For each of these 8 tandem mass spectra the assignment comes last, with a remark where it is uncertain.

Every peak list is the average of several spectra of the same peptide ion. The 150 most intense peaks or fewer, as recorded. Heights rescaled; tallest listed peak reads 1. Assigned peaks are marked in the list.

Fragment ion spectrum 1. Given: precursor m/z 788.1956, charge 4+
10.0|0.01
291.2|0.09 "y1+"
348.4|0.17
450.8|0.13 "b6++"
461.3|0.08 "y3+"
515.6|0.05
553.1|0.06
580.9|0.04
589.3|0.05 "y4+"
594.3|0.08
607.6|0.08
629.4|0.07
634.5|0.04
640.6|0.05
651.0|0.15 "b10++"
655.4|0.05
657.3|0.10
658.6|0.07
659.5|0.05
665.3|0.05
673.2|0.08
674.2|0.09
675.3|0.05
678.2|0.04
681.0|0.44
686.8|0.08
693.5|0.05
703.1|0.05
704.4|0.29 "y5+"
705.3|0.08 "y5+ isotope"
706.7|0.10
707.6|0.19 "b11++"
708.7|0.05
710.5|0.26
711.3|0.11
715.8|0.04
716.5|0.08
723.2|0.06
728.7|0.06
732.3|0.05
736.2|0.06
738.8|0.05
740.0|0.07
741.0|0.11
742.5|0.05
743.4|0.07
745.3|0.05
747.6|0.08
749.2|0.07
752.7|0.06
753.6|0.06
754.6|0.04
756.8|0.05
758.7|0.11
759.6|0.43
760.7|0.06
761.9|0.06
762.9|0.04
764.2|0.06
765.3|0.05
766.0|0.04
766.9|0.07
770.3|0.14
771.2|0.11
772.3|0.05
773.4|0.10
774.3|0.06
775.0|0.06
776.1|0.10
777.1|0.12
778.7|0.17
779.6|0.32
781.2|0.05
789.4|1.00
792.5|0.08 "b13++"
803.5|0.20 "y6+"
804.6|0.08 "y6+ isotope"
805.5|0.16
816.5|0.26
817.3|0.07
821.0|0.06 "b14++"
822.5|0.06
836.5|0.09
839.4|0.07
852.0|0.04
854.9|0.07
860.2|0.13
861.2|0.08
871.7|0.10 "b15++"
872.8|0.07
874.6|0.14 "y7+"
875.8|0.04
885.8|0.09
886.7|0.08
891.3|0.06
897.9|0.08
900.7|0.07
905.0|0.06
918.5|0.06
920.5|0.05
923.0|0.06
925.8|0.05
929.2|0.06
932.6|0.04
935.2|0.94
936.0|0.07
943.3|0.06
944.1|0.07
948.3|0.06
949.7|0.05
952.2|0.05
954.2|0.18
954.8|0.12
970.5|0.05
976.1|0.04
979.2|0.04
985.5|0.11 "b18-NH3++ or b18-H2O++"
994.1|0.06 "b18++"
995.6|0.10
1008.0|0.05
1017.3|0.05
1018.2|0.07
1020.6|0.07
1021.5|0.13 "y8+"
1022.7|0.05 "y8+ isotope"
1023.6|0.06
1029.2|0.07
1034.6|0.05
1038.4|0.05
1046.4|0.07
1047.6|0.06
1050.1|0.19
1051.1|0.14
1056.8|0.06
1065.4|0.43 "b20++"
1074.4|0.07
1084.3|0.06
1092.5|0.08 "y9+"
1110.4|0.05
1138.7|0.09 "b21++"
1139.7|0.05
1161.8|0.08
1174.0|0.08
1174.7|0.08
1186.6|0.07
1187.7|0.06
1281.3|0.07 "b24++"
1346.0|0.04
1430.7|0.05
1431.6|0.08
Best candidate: [iTRAQ4plex]-AVEAIK[iTRAQ4plex]PGM[Oxidation]VLGLGTGSTAAFAVDQIGK[iTRAQ4plex]
Reliability: high, 99%
Not ruled out: none
Cleavages seen: 15 of 27; Protein: Probable ribose-5-phosphate isomerase 3, chloroplastic (RPI3, Q9S726); Protein positions: 56-83

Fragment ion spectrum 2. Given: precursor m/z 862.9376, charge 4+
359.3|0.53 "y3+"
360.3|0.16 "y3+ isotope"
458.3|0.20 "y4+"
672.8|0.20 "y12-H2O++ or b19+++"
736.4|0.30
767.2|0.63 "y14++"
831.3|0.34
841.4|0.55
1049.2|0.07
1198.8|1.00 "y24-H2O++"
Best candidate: [iTRAQ4plex]-SAEYMTHAPLGSLNSVGGVATEINAVNYVSPR
Reliability: low, 60%
Not ruled out: none

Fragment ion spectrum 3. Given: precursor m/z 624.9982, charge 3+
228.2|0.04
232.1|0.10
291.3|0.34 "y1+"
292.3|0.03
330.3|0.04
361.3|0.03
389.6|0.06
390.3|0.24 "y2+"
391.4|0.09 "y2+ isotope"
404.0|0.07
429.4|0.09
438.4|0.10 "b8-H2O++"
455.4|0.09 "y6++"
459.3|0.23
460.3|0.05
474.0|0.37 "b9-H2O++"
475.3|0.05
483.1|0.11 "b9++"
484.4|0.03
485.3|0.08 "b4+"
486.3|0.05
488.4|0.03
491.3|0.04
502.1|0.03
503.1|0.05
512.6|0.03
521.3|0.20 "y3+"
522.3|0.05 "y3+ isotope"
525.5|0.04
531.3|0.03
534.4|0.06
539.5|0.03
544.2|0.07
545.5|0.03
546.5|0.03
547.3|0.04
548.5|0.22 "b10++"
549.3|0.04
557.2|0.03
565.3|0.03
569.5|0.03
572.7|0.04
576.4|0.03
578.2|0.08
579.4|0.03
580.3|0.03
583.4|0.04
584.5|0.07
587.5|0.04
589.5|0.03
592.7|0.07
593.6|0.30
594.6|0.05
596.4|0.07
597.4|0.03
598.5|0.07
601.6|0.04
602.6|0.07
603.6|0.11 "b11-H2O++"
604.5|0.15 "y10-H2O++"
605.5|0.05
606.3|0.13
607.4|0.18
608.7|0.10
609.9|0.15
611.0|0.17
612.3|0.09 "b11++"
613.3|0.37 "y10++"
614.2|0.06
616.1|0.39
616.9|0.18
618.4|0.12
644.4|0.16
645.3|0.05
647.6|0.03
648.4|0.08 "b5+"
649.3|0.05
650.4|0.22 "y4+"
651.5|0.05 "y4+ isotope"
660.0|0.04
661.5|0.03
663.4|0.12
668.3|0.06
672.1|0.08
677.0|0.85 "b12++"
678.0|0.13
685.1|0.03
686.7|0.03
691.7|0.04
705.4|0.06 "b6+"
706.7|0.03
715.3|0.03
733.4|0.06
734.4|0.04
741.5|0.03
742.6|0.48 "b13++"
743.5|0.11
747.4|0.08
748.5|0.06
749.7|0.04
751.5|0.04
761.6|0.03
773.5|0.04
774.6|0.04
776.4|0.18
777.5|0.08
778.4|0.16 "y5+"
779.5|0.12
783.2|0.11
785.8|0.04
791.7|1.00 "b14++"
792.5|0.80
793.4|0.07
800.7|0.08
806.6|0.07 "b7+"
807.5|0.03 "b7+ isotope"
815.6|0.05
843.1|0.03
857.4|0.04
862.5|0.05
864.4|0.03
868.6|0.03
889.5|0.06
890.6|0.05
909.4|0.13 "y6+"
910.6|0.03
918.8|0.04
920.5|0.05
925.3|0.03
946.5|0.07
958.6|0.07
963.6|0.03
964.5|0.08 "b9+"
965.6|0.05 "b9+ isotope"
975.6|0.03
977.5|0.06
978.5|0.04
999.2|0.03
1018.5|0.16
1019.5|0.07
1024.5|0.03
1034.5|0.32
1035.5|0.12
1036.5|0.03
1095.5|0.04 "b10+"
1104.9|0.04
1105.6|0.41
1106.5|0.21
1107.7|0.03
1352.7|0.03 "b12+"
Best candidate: [iTRAQ4plex]-AVAVYGTSAMQEMVK[iTRAQ4plex]
Reliability: fairly high, 90%
Not ruled out: none
Cleavages seen: 10 of 14; Protein: Granule-bound starch synthase 1, chloroplastic/amyloplastic (GBSS1, Q9MAQ0); Protein positions: 548-562

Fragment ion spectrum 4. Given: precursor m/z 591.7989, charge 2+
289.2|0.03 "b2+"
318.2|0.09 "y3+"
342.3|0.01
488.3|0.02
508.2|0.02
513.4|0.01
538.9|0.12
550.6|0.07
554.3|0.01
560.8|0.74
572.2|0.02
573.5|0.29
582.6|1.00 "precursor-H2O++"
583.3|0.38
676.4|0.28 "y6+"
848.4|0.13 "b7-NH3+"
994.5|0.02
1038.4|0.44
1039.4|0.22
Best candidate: [iTRAQ4plex]-GSSMTTRPTT
Reliability: fairly high, 90%
Not ruled out: none
Cleavages seen: 3 of 9; Protein: Stromal processing peptidase, chloroplastic (SPP, Q9FIH8); Protein positions: 1256-1265

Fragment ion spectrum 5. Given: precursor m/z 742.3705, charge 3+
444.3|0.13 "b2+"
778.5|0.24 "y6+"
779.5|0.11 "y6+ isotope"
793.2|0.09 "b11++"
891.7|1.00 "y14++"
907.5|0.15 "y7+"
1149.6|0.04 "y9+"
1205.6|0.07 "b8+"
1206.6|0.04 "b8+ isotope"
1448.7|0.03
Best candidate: [iTRAQ4plex]-WIPC[Carbamidomethyl]VEFELEHGFVYR
Reliability: fairly high, 90%
Not ruled out: none
Cleavages seen: 6 of 15

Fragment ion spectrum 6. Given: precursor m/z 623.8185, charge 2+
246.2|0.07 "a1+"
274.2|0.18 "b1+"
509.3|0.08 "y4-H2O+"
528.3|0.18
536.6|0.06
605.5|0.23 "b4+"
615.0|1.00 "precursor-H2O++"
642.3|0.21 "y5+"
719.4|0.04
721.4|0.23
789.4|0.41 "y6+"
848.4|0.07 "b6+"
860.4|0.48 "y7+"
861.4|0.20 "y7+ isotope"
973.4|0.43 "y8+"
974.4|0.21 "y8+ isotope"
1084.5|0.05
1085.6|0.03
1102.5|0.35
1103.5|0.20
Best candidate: [iTRAQ4plex]-EIAFDQHSR
Reliability: high, 99%
Not ruled out: none
Cleavages seen: 5 of 8; Protein: Chaperonin 60 subunit alpha 1, chloroplastic (CPN60A1, P21238); Protein positions: 50-58

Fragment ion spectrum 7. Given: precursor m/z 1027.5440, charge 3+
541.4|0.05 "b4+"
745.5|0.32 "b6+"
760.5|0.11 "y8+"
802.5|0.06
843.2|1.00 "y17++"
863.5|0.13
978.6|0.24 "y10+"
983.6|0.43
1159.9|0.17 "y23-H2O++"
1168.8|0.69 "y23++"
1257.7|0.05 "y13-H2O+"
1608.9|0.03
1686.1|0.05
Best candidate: [iTRAQ4plex]-EAPVGFTPPQLDPNTPSPIFAGSTGGLLR
Reliability: low, 60%
Not ruled out: none

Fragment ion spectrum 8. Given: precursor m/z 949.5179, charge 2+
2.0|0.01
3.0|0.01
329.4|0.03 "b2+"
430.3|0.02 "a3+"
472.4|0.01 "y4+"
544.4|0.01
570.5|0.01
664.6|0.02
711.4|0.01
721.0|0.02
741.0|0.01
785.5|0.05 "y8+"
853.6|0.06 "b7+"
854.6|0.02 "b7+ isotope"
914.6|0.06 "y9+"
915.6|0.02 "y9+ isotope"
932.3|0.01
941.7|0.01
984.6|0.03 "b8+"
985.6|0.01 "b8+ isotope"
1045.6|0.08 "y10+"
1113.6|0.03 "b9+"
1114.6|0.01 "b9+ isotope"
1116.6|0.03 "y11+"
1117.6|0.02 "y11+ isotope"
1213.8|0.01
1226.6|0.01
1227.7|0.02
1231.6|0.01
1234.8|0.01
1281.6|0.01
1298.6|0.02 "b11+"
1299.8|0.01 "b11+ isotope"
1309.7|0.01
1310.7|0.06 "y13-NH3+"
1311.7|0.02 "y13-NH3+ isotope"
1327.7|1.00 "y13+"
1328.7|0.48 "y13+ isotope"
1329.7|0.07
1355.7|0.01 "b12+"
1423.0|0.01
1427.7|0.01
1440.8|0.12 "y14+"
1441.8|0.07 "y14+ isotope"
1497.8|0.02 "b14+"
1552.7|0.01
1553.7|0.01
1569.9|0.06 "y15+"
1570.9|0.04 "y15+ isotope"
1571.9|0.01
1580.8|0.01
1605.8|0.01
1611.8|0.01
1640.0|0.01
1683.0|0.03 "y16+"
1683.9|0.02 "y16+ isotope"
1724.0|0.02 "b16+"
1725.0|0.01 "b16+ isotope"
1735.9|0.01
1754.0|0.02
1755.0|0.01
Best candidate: [iTRAQ4plex]-AIELPNAMENAGAALIR
Reliability: high, 99%
Not ruled out: none
Cleavages seen: 13 of 16; Protein: Chaperonin 60 subunit alpha 1, chloroplastic (CPN60A1, P21238); Protein positions: 103-119

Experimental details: The sample originates from Arabidopsis thaliana. Peptides were fragmented with CID. Low-resolution MS/MS; allow 0.5 m/z on fragment masses.